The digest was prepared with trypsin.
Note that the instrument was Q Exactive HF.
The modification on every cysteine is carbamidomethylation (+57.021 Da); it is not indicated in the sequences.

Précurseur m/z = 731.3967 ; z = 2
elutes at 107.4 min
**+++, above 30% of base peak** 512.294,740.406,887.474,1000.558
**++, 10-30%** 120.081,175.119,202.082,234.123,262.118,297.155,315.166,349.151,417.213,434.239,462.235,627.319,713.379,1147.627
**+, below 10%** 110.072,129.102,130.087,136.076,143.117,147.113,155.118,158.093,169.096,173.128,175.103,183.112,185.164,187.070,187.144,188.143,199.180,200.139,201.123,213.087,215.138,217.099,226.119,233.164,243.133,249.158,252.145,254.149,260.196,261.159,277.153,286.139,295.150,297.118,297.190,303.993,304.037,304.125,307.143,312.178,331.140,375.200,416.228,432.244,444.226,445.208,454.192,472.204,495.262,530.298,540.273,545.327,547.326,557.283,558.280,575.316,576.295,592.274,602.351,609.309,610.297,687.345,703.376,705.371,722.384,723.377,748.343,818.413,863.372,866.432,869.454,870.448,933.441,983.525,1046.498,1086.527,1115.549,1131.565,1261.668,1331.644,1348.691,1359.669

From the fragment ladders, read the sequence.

For the precursor at m/z 731.3967 in charge state 2+, the neutral mass is 1460.779 Da.

y ladder, starting at 19.018 for water plus a proton, read from the C-terminus:
y1 175.119: +156.101 = R
y2 312.178: +137.059 = H
y4 512.294: +200.116 = tentatively L/I + S, or T + V, order unknown
y5 627.319: +115.025 = D
y6 740.406: +113.087 = L/I
y7 887.474: +147.068 = F
y8 1000.558: +113.084 = L/I
y9 1147.627: +147.069 = F
y10 1261.668: +114.041 = N
y11 1348.691: +87.023 = S
What is left from the last y ion to MH+: 113.10 = L/I

b-ion ladder, read starting at the N-terminus, from a single proton (1.007):
b2 201.123: +200.116 = tentatively L/I + S, or T + V, order unknown
b3 315.166: +114.043 = N
b4 462.235: +147.069 = F
b5 575.316: +113.081 = L/I
b6 722.384: +147.068 = F

The steps fix LSNFLFLD[gap 200.116]HR, where a mass stands for residues that they leave open. Each L may be isoleucine.

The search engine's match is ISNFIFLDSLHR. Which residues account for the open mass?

The gap of 200.116 is SL, calculated 200.116.
The whole peptide comes to 1460.778 Da, against 1460.779 measured.

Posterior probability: 99%
Peak assignments:
m/z 887.474: y7
m/z 1000.558: y8
m/z 512.294: y4
m/z 740.406: y6
m/z 175.119: y1
m/z 627.319: y5
m/z 349.151: internal SNF
m/z 315.166: b3
m/z 434.239: a4
m/z 234.123: internal NF-CO
m/z 120.081: imm. F
m/z 462.235: b4
m/z 202.082: internal SN
m/z 1147.627: y9
m/z 262.118: internal NF
m/z 297.155: b3-H2O
m/z 201.123: b2
m/z 375.200: internal NFI
m/z 312.178: y2
m/z 233.164: internal FI-CO
m/z 173.128: a2
m/z 1261.668: y10
m/z 261.159: internal FI
m/z 1348.691: y11
m/z 110.072: imm. H
m/z 444.226: b4-H2O
m/z 870.448: y7-NH3
m/z 445.208: b4-NH3
m/z 869.454: y7-H2O
m/z 295.150: y2-NH3
m/z 183.112: b2-H2O
m/z 158.093: y1-NH3
m/z 575.316: b5
m/z 610.297: y5-NH3
m/z 495.262: y4-NH3
m/z 609.309: y5-H2O
m/z 983.525: y8-NH3
m/z 331.140: internal SNF-H2O
m/z 722.384: b6
m/z 723.377: y6-NH3
m/z 547.326: a5